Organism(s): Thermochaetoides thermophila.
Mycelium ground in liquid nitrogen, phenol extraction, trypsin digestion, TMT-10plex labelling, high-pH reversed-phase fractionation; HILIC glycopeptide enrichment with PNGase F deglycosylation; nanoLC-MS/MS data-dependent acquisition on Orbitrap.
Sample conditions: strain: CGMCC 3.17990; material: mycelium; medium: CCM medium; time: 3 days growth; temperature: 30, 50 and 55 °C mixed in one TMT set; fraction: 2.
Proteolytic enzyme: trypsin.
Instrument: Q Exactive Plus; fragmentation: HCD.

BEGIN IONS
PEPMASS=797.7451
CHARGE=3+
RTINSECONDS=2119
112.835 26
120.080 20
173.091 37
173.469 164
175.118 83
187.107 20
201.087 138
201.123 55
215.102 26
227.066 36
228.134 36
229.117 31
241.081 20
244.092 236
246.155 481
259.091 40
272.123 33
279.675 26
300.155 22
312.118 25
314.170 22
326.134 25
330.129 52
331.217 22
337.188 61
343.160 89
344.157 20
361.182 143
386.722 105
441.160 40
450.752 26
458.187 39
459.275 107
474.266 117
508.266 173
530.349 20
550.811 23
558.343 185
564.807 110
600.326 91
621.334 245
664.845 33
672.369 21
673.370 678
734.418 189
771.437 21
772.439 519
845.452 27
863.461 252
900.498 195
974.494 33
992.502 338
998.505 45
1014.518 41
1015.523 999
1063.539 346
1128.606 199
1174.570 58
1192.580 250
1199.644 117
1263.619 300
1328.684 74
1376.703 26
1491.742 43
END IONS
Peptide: [TMT6plex]-TQVDVQDIAEAEELFLDAR, probability 0.99
Neutral mass: 2390.213 Da
Peaks accounted for: 175.118 [y1 +R], 246.155 [y2 +A], 361.182 [y3 +D], 474.266 [y4 +L], 621.334 [y5 +F], 734.418 [y6 +L], 863.461 [y7 +E], 992.502 [y8 +E], 1063.539 [y9 +A], 1192.580 [y10 +E], 1263.619 [y11 +A], 1376.703 [y12 +I], 331.217 [b1 +[TMT6plex]-T], 459.275 [b2 +Q], 558.343 [b3 +V], 673.370 [b4 +D], 772.439 [b5 +V], 900.498 [b6 +Q], 1015.523 [b7 +D], 1128.606 [b8 +I], 1199.644 [b9 +A], 1328.684 [b10 +E], 344.157 [y3-17], 845.452 [y7-18], 974.494 [y8-18], 1174.570 [y10-18], 998.505 [b7-17], 530.349 [a3], 173.091 [AE-28 internal], 187.107 [VD-28 internal], 201.087 [AE internal], 201.123 [DI-28 internal], 215.102 [VD internal], 228.134 [QV internal], 229.117 [DI internal], 241.081 [EE-18 internal], 244.092 [QD internal], 259.091 [EE internal], 272.123 [AEA internal], 300.155 [DIA internal], 312.118 [EAE-18 internal], 314.170 [VDV internal], 330.129 [EAE internal], 343.160 [QVD internal], 458.187 [DVQD internal], 120.080 [immonium F]